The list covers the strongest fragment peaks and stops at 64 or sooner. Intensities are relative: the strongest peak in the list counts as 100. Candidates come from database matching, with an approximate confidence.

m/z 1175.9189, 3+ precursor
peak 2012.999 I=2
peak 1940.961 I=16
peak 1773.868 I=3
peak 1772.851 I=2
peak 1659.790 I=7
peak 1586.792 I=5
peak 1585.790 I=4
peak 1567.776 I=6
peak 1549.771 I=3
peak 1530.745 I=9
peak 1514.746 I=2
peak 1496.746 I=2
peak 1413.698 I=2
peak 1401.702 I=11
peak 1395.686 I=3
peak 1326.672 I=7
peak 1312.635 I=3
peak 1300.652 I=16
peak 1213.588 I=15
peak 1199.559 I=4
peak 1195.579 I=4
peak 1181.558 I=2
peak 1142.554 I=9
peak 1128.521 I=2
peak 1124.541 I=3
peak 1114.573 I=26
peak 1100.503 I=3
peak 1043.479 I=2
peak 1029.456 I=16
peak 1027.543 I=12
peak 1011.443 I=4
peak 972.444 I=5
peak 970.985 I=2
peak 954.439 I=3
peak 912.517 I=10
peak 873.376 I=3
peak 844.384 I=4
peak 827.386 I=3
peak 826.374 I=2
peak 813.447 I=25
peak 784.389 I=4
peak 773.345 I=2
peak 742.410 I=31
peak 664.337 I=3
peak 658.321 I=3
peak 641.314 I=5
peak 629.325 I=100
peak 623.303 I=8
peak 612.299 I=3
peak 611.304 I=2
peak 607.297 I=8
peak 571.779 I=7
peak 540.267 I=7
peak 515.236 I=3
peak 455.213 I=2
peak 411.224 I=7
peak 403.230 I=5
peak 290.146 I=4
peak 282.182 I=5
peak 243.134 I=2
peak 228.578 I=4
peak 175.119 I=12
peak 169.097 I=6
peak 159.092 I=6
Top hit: VGLC(+57.02)LDDAGAGLALSTAPALEETWSDVALPELDR
Certainty: 99%
Alternative assignments: n/a
PTMs: carbamidomethylation on C4
Elemental formula: C153H245N39O54S
Calculated mass: 3524.7345 Da
Mass error: +0.1 ppm
Backbone bonds with an ion: 23 of 33
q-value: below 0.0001
From protein: Pericentrin (PCNT, O95613)
Protein's organism: Homo sapiens
Peaks accounted for: 159.092: imm(W), 169.097: AP internal, 175.119: y1, 243.134: LE internal, 282.182: PAL internal, 290.146: y2, 403.230: y3, 411.224: PALE internal, 455.213: PELD internal, 540.267: PALEE internal, 612.299: y5-NH3, 629.325: y5, 641.314: PALEET internal, 658.321: b6, 742.410: y6, 773.345: b7, 813.447: y7, 826.374: b8-H2O, 844.384: b8, 912.517: y8, 954.439: b10-H2O, 970.985: y17^2, 972.444: b10, 1027.543: y9, 1114.573: y10, 1124.541: b12-H2O, 1142.554: b12, 1195.579: b13-H2O, 1213.588: b13, 1300.652: y11, 1326.672: b14, 1395.686: b15-H2O, 1401.702: y12, 1413.698: b15, 1496.746: b16-H2O, 1514.746: b16, 1530.745: y13, 1567.776: b17-H2O, 1585.790: b17, 1586.792: b17+i, 1659.790: y14, 1940.961: y17

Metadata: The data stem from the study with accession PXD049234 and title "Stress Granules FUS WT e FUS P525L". Species sampled: Homo sapiens. Experimental condition: material: stress granule immunoprecipitate; genotype: FUS wild type; treatment: anti-GFP pull-down (GFP-G3BP1); stress: sodium arsenite 0.5 mM. Peptides were produced with trypsin as the protease. Acquisition details: instrument Orbitrap Exploris 480, fragmentation HCD.